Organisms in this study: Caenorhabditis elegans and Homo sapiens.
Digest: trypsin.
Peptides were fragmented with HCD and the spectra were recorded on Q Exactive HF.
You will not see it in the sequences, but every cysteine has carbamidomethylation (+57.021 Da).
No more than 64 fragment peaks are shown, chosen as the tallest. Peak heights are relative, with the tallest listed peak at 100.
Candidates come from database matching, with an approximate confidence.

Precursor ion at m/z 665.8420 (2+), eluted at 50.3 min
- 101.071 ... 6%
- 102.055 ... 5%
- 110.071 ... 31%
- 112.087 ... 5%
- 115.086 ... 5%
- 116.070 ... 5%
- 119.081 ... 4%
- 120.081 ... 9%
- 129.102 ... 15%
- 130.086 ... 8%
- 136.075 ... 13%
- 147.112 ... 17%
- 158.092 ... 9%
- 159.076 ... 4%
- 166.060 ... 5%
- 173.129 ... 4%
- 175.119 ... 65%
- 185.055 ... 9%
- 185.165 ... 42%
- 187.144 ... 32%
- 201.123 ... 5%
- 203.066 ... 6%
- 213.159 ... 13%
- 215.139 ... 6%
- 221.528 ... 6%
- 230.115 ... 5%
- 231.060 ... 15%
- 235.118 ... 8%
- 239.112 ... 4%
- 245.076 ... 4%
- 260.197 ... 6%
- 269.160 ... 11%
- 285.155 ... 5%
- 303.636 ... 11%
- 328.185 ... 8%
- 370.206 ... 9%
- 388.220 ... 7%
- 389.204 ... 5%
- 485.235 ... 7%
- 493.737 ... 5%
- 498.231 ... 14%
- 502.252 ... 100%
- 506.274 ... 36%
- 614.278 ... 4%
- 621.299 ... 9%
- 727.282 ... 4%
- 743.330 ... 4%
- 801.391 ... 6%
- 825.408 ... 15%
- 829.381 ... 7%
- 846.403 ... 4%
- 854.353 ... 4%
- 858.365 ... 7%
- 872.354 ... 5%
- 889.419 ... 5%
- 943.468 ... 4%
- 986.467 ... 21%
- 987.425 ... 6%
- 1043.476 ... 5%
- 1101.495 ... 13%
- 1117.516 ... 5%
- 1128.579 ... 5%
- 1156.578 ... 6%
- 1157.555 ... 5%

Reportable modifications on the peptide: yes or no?
No, none.

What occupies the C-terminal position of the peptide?
Arginine, written R.

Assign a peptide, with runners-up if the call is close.
  LVDPERDMSLR (high, 99%)

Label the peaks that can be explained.
Imm-E at 102.055, Imm-R-NH3 at 112.087, y1-NH3 at 158.092, SL-CO internal at 173.129, y1 at 175.119, a2 at 185.165, SL internal at 201.123, b2 at 213.159, b3 at 328.185, y6++ at 389.204, y8-NH3++ at 493.737, DPER internal at 498.231, y8++ at 502.252, y4 at 506.274, y5 at 621.299, b7 at 825.408, y7-NH3 at 889.419, y8-NH3 at 986.467, b9 at 1043.476, y9-NH3 at 1101.495